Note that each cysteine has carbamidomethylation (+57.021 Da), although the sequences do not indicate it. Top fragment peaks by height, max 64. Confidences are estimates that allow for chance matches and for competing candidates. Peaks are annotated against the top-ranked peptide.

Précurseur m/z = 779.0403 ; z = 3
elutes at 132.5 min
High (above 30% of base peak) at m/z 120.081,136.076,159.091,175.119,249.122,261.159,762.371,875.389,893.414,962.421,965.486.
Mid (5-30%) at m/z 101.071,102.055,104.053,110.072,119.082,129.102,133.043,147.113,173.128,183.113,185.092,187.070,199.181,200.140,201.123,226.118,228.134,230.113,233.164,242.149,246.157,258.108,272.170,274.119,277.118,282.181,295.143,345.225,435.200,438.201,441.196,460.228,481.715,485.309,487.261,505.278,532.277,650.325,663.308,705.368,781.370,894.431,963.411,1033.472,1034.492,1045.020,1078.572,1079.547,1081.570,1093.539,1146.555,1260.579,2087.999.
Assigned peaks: {"y1": 147.113, "y3": 435.200, "y5": 663.308, "y7": 875.389, "y7^2": 438.201, "y8": 962.421, "y8^2": 481.715, "b5": 532.277, "b9": 1033.472, "b10": 1146.555, "y1-H2O": 129.102, "y15-H2O^2": 893.414, "PDEV internal": 441.196, "imm Q": 101.071, "imm E": 102.055, "imm C(cam)": 133.043, "imm Y": 136.076}
Assignment: YPASLQCVNINISPDEVCQK, 90%
Modifications: only the fixed ones
Elemental formula: C99H159N27O34S2
Precursor mass error: +0.3 ppm
Matched intensity: 34%
Protein match: Kallikrein-14 (KLK14, Q9P0G3)
Species: Homo sapiens
Residues whose order the peaks leave open: Y1-L5, Q6-N9, N11-I12, P14-D15, E16-V17, C18-Q19

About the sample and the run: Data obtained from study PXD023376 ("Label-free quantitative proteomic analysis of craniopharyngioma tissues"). Organism of origin: Homo sapiens. Sample conditions: material: tumor tissue; clinical group: adamantinomatous craniopharyngioma. The digesting enzyme was trypsin. Spectra were recorded on Q Exactive Plus using HCD fragmentation.